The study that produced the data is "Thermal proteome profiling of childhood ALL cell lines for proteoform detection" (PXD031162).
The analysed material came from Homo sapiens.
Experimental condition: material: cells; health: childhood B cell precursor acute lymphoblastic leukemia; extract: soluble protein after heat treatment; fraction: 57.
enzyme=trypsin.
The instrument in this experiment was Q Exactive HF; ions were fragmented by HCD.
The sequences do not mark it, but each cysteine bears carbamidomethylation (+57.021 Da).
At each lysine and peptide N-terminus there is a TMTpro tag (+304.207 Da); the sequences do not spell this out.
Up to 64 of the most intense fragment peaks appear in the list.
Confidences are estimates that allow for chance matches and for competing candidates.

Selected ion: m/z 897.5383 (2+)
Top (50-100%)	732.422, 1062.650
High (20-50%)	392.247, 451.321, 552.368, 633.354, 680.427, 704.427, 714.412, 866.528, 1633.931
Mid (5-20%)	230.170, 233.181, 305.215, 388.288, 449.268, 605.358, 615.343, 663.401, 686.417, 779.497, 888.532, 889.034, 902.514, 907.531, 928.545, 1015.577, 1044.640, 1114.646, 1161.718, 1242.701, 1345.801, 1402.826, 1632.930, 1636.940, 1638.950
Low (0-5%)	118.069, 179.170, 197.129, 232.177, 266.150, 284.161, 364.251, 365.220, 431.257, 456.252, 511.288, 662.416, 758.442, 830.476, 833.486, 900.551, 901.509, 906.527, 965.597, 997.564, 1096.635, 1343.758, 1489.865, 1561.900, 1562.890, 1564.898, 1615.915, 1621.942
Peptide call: SGPSVPVSVQTK [0.99]
Mods: only the fixed ones | Formula: C67[13C]14H138N16[15N]4O24 | Theoretical neutral mass: 1793.0544 Da | Precursor mass error: +4.3 ppm | Explained intensity: 78% | Bond coverage: 10 of 11 | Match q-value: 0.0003 | Source protein: WW domain-binding protein 11 (WBP11, Q9Y2W2) | Location: 615-626 | Neutral mass: 1793.062 Da
Fragment annotation: 1062.650 = y7, 732.422 = b5, 704.427 = a5, 633.354 = b4, 552.368 = y2, 680.427 = y3, 392.247 = b1, 451.321 = y1, 866.528 = y5, 714.412 = b5-H2O, 449.268 = b2, 928.545 = b7, 305.215 = whole tag, 779.497 = y4, 615.343 = b4-H2O, 889.034 = p-H2O²⁺ isotope, 1114.646 = b9, 1015.577 = b8, 1242.701 = b10, 663.401 = y3-NH3, 1402.826 = y11, 605.358 = a4, 1345.801 = y10, 888.532 = p-H2O²⁺, 1161.718 = y8, 1044.640 = y7-H2O, 1096.635 = b9-H2O, 364.251 = a1, 965.597 = y6, 662.416 = y3-H2O, 900.551 = a7, 284.161 = int. PSV, 511.288 = int. PVSVQ, 997.564 = b8-H2O, 266.150 = int. PSV-H2O, 1343.758 = b11, 197.129 = int. VP, 431.257 = b2-H2O